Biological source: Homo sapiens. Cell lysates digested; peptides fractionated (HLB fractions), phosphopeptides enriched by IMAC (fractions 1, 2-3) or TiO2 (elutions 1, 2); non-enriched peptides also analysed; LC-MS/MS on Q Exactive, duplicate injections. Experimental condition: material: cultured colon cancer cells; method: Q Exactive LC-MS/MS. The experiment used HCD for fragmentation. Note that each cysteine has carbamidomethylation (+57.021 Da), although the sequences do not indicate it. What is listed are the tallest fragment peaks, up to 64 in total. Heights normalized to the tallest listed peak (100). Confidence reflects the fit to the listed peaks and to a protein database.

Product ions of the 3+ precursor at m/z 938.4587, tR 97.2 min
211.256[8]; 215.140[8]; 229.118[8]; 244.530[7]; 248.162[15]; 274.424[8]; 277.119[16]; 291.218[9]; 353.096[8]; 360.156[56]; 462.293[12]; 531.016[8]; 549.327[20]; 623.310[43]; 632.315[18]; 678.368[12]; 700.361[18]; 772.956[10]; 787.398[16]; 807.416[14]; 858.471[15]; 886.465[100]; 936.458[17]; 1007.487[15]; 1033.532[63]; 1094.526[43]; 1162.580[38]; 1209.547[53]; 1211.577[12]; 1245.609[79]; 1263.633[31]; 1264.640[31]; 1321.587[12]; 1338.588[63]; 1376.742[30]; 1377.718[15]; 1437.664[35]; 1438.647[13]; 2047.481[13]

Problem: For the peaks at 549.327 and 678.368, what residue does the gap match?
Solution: Measured gap 129.041 versus residue mass 129.043: a match to glutamate (E).

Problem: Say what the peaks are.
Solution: y2 +TK (248.162), y4 +TL (462.293), y5 +S (549.327), y6 +E (678.368), y7 +E (807.416), y8 +E (936.458), y9 +A (1007.487), y10 +S (1094.526), y11 +D (1209.547), y12 +E (1338.588), y13 +V (1437.664), b6 (700.361), b7 +S (787.398), b8 +V (886.465), b9 +F (1033.532), b10 +E (1162.580), b11 +T (1263.633), b11^2+ (632.315), b11-H2O (1245.609), b11-H2O^2+ (623.310), a8 (858.471), int. TL (215.140), int. LD (229.118), int. FE (277.119), b11 isotope (1264.640)

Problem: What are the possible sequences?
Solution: SLDRVESVFETLVEDSAEEESTLTK, very high

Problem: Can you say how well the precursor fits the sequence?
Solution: The calculated value is m/z 938.4573, and the resulting error is +1.4 ppm.